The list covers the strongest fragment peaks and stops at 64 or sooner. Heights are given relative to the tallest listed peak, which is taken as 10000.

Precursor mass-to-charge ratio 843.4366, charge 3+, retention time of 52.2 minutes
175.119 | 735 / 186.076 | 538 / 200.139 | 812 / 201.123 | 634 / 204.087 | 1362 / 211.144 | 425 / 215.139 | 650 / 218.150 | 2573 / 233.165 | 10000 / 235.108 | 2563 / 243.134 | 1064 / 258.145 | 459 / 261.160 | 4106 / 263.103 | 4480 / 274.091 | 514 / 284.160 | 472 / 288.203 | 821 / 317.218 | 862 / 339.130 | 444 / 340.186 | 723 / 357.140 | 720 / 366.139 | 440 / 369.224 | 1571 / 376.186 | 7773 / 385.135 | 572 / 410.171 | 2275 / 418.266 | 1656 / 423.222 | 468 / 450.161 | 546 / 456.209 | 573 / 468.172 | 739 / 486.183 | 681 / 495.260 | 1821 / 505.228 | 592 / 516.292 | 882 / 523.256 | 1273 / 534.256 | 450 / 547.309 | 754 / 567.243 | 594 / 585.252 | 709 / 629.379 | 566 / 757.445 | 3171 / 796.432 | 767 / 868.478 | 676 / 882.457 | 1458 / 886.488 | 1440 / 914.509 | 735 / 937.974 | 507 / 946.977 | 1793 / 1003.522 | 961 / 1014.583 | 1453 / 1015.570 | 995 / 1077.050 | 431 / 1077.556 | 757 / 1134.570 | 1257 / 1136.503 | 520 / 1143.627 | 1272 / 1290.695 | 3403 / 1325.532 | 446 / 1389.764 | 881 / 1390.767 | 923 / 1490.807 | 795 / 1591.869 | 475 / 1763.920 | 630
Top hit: IFDFIEGDTTVFEKEPLETVAK
Assignment confidence: 99%
PTMs: none | Calculated mass: 2527.2734 Da | Mass error: +5.8 ppm | Share of listed intensity explained: 81% | Cleavages seen: 17 of 21 | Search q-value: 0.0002 | Precursor neutral mass: 2527.288 Da | Order taken from the database: I1-F2, G7-D8, P16-L17, A21-K22
Marked peaks: y2-H2O 200.139, y2-NH3 201.123, internal PL 211.144, internal IE-CO 215.139, y2 218.150, a2 233.165, internal FD-CO 235.108, internal IE 243.134, internal EK 258.145, b2 261.160, internal FD 263.103, y3 317.218, internal EPL 340.186, b3 376.186, internal FDF 410.171, y4 418.266, a4 495.260, internal DFIE 505.228, b4 523.256, internal FEKE 534.256, y5 547.309, y7 757.445, y14++ 796.432, y8-H2O 868.478, y16++ 882.457, y8 886.488, y17-H2O++ 937.974, y17++ 946.977, y18++ 1003.522, y9 1014.583, y19++ 1077.050, y19++ M+1 1077.556, y20++ 1134.570, y10 1143.627, y11 1290.695, y12 1389.764, y12 M+1 1390.767, y13 1490.807, y14 1591.869, y16 1763.920

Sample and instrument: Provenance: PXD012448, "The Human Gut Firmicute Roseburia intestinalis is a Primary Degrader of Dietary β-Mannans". Species of origin: Roseburia intestinalis L1-82. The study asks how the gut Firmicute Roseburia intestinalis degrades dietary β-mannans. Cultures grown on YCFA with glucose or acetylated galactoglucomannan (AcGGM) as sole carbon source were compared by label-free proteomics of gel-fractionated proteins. Sample details: strain: L1-82; genome: PRJNA30005; medium: YCFA with 0.5% acetylated galactoglucomannan; time: mid-exponential phase. Proteolysis: trypsin. Setup: Q Exactive, HCD.